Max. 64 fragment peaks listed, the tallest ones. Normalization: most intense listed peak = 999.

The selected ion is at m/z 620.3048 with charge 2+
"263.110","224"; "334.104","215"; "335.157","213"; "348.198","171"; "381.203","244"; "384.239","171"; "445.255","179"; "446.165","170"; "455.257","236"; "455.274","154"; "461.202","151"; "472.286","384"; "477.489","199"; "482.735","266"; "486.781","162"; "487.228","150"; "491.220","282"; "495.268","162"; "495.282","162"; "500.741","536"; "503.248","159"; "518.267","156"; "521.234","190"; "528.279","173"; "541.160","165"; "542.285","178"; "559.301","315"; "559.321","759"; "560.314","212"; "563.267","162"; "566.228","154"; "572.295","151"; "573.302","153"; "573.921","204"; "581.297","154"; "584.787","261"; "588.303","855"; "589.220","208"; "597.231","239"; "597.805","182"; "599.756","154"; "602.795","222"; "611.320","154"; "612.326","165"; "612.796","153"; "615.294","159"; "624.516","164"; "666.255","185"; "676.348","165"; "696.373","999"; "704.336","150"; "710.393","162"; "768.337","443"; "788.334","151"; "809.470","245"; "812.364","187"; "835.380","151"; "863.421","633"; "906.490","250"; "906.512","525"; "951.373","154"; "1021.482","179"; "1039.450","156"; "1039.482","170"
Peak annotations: y4 472.286; y5 559.321; y6 696.373; y7 809.470; y8 906.512; y10++ 584.787; b3 334.104; b7 768.337; y4-NH3 455.257; y5-NH3 542.285; y8-NH3++ 445.255; y9-H2O++ 518.267; b7-CH4SO 704.336
What it could be:
1. ADM[Oxidation]PLHSPLSR (99%)
Mods: oxidation on M3; Chemical formula: C52H86N16O17S; Monoisotopic mass: 1238.6078 Da; Precursor mass error: -10.2 ppm; Intensity explained: 30%; Backbone bonds with an ion: 6 of 10; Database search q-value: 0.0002; Peptide ends: one end was not made by the enzyme; Order not fixed by the main ion series: D2-M3, P8-R11

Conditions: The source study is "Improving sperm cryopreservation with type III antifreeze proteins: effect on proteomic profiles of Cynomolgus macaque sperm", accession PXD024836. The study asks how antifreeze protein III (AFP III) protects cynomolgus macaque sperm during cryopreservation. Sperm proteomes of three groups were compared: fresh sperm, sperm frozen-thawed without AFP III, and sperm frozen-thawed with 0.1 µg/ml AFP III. Recorded for this sample: organism: Macaca fascicularis; material: sperm. Enzyme used for proteolysis: trypsin. The mass spectrometer used for acquisition was timsTOF Pro.